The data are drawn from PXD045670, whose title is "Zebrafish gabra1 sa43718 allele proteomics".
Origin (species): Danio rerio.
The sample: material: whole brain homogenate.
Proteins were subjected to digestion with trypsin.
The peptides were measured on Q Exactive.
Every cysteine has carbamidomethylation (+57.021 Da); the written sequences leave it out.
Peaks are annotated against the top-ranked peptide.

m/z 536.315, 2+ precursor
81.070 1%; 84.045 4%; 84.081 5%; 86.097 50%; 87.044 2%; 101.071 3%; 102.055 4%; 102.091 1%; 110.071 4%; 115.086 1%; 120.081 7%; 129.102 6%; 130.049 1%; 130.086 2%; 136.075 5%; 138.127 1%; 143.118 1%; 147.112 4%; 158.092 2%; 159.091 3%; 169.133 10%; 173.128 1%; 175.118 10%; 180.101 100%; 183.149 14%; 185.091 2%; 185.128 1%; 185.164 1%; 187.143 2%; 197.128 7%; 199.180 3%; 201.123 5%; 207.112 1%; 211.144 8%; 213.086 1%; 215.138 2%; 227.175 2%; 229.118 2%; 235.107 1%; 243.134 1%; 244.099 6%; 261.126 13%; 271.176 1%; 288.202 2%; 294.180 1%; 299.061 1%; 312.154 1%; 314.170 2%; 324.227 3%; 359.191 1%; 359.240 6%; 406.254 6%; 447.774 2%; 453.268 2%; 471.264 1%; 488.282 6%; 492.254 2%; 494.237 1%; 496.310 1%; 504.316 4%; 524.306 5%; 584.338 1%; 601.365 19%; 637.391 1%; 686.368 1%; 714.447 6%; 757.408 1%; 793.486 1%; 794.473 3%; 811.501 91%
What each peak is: 811.501 (y(7)) | 86.097 (immonium L/I) | 601.365 (y(5)) | 183.149 (PI-CO internal) | 261.126 (b(2)) | 175.118 (y(1)) | 211.144 (PI internal) | 197.128 (b(2)-CH4SO) | 488.282 (y(4)) | 406.254 (y(7)²⁺) | 359.240 (y(3)) | 714.447 (y(6)) | 524.306 (PILEA internal) | 84.045 (immonium E-H2O) | 102.055 (immonium E) | 504.316 (prec-CH4SO²⁺) | 794.473 (y(7)-NH3) | 199.180 (IL-CO internal) | 324.227 (PIL internal) | 453.268 (PILE internal) | 215.138 (LE-CO internal) | 288.202 (y(2)) | 158.092 (y(1)-NH3) | 227.175 (IL internal) | 314.170 (LEA internal) | 294.180 (b(3)-CH4SO) | 243.134 (LE internal) | 471.264 (b(4)) | 793.486 (y(7)-H2O) | 271.176 (y(2)-NH3) | 185.128 (AI internal) | 637.391 (PILEAI internal)
Top candidate: LM[Oxidation]PILEAIR
ID confidence: near certain, 99%
Other contenders: none
Chemical formula: C48H86N12O13S | Monoisotopic mass: 1070.6158 Da | Share of listed intensity explained: 59% | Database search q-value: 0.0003 | Source protein: Apolipoprotein A-Ib (apoa1b, A0A0R4IKF0) | Residues the ladder does not order: L1-M2